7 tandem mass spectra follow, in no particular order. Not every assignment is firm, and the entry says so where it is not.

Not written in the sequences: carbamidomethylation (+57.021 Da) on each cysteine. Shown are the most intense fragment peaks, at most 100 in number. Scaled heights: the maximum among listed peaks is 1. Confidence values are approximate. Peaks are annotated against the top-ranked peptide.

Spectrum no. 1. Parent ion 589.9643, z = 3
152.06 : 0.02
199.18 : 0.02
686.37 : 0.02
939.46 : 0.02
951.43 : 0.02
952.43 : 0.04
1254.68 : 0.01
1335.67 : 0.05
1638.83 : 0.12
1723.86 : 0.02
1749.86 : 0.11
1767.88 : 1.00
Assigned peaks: y7 = 939.46 | y11 = 1335.67 | y13 = 1638.83 | precursor = 1767.88
Match: EFRPGIETTERNYR (toss-up)

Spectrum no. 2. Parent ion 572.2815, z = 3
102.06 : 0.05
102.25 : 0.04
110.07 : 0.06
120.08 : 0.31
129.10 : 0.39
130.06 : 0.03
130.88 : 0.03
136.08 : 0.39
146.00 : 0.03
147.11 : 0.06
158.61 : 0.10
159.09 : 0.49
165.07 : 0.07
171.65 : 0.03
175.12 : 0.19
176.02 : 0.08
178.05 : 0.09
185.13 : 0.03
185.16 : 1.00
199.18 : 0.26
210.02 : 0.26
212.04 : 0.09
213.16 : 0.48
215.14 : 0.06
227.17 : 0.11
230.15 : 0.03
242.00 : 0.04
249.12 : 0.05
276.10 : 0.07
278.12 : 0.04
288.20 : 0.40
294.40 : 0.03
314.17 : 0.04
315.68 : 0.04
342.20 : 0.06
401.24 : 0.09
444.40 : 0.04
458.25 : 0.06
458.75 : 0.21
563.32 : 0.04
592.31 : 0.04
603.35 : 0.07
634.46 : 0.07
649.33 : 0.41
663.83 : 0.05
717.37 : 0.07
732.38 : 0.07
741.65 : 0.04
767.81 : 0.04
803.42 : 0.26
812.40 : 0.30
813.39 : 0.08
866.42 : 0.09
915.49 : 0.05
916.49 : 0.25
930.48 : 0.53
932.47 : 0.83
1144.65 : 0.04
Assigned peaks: y1 = 147.11 | y5 = 592.31 | y6 = 649.33 | y7 = 812.40 | y12^2+ = 663.83 | b2 = 276.10 | b7 = 717.37 | y1-H2O = 129.10 | imm E = 102.06 | imm Y = 136.08 | imm W = 159.09
Match: M(ox)QLIGGTWYGGEMKK (near certain)

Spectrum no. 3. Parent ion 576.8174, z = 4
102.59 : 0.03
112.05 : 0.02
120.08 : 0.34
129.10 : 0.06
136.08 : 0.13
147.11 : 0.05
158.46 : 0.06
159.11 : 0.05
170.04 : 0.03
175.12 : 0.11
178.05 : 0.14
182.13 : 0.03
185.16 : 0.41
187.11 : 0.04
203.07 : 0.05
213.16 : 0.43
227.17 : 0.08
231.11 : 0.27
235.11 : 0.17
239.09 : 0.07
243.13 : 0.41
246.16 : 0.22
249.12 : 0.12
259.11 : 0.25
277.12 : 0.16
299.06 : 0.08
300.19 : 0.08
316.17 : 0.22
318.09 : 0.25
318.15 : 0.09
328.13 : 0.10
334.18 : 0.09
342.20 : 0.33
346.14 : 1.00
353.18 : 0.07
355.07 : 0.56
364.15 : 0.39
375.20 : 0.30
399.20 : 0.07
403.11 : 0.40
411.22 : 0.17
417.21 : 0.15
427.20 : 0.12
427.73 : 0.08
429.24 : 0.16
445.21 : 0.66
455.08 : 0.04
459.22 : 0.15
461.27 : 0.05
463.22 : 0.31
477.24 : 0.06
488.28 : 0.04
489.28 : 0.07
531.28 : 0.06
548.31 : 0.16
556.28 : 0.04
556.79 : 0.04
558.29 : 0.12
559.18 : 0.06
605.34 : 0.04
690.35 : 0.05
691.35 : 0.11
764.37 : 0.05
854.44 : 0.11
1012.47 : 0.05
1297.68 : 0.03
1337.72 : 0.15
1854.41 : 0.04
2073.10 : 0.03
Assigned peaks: y1 = 147.11 | y9 = 1012.47 | y10^2+ = 556.28 | y12 = 1337.72 | b7 = 854.44 | b7^2+ = 427.73 | y1-H2O = 129.10 | imm F = 120.08
Match: QRVLNNEIILVTCGSAFKNK (very likely)

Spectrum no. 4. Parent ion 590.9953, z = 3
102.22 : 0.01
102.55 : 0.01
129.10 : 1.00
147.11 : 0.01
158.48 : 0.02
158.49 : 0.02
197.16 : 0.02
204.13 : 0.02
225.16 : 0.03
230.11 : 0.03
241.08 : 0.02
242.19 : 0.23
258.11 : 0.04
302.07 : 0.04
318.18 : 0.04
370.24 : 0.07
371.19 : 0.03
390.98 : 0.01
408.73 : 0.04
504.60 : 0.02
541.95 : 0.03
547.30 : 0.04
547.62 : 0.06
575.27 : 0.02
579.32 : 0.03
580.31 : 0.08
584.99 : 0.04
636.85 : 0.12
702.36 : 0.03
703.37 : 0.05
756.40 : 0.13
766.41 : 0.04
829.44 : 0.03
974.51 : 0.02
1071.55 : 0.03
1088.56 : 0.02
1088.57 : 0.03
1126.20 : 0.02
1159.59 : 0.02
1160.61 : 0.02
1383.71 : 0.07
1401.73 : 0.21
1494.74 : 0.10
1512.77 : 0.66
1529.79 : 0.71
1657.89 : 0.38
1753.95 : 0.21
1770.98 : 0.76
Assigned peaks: y1 = 147.11 | y2 = 204.13 | y3 = 318.18 | y5 = 575.27 | y6 = 703.37 | y7^2+ = 408.73 | y10 = 1088.57 | y11 = 1159.59 | y11^2+ = 580.31 | y12^2+ = 636.85 | y13 = 1401.73 | y14 = 1529.79 | y15 = 1657.89 | y15^2+ = 829.44 | b2 = 242.19 | b3 = 370.24 | y1-H2O = 129.10 | y10-NH3 = 1071.55 | y13-H2O = 1383.71 | y14-NH3 = 1512.77 | y14-H2O^2+ = 756.40 | b2-NH3 = 225.16 | precursor-H2O^3+ = 584.99 | precursor = 1770.98 | int(QE-CO) = 230.11 | int(QE) = 258.11 | int(QEL) = 371.19
Match: LKQELANGTLKQENGK (near certain)

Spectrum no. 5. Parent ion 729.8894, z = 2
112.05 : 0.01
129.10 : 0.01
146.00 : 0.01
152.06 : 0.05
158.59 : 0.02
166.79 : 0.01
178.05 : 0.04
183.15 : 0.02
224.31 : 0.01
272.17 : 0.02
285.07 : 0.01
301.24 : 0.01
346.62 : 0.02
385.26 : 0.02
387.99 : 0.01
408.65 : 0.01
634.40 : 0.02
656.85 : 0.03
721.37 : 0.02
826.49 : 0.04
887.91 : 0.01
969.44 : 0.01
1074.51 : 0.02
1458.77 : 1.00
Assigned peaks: y2 = 272.17 | y3 = 385.26 | y7 = 826.49 | b10 = 1074.51 | precursor-NH3^2+ = 721.37 | precursor = 1458.77
Match: FGGNEKQALELPR (very likely)

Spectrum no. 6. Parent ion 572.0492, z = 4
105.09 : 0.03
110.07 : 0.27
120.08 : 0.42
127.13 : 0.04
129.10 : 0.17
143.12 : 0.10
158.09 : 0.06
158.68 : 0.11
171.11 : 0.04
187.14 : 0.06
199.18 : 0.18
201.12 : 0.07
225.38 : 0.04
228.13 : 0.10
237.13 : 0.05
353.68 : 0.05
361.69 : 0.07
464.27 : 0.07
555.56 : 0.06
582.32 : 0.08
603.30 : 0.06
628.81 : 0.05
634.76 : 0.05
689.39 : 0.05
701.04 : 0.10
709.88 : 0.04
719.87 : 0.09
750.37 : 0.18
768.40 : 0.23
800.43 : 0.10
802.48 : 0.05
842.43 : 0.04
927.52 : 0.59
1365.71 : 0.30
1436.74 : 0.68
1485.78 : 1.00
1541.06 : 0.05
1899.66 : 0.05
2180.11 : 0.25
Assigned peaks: y8 = 927.52 | y8^2+ = 464.27 | y10^2+ = 582.32 | y12 = 1365.71 | y13 = 1436.74 | y14^2+ = 768.40 | b5 = 603.30 | b6 = 750.37 | y13-H2O^2+ = 709.88 | a2 = 158.09 | int(VA-CO) = 143.12 | int(VA) = 171.11 | int(VH) = 237.13 | imm H = 110.07 | imm F = 120.08
Match: NANRFFVASDVHPQTLDVVR (very likely)

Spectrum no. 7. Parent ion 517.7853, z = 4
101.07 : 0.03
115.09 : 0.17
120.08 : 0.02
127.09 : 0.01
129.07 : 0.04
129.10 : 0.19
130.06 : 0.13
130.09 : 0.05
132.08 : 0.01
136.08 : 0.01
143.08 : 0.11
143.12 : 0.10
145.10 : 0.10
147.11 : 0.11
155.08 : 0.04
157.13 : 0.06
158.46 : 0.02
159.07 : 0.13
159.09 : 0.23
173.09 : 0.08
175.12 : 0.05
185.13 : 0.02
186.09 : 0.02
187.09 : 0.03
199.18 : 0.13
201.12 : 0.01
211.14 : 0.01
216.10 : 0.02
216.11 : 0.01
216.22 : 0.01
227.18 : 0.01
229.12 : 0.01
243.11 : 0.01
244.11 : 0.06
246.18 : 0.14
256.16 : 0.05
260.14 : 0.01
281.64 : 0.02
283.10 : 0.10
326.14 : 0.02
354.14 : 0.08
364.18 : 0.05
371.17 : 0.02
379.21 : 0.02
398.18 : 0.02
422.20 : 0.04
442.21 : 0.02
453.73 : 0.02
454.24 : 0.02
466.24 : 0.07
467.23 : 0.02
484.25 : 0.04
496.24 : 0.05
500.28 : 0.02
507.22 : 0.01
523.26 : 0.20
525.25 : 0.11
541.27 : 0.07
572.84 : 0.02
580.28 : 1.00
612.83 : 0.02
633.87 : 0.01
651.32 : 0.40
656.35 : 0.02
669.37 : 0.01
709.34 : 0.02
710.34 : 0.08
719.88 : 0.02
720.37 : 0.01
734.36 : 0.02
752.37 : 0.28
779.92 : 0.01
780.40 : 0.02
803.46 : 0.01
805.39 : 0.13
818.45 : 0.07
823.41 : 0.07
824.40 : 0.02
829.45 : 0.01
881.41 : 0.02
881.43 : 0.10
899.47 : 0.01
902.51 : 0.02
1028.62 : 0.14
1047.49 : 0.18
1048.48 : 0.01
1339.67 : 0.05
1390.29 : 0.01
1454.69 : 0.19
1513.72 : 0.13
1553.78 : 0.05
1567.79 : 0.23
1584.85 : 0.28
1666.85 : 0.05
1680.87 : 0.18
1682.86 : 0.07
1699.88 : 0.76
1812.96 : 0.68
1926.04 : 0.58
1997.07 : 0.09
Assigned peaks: y1 = 147.11 | y2 = 246.18 | y8 = 1028.62 | y13 = 1584.85 | y14 = 1699.88 | y15 = 1812.96 | y16 = 1926.04 | y17 = 1997.07 | b2 = 143.08 | b3 = 256.16 | y1-H2O = 129.10 | y1-NH3 = 130.09 | y14-NH3 = 1682.86 | a2 = 115.09 | int(CLAP) = 442.21
Match: AALIDCLAPDRRVEIEVK (very likely)

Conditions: The sample originates from Escherichia coli. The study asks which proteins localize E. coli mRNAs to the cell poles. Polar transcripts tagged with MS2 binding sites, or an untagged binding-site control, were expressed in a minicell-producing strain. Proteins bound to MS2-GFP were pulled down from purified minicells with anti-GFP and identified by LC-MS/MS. Proteins were cut into peptides with trypsin. These spectra were measured on Q Exactive Plus. Fragment m/z values are singly charged equivalents where a charge could be assigned, and as recorded otherwise.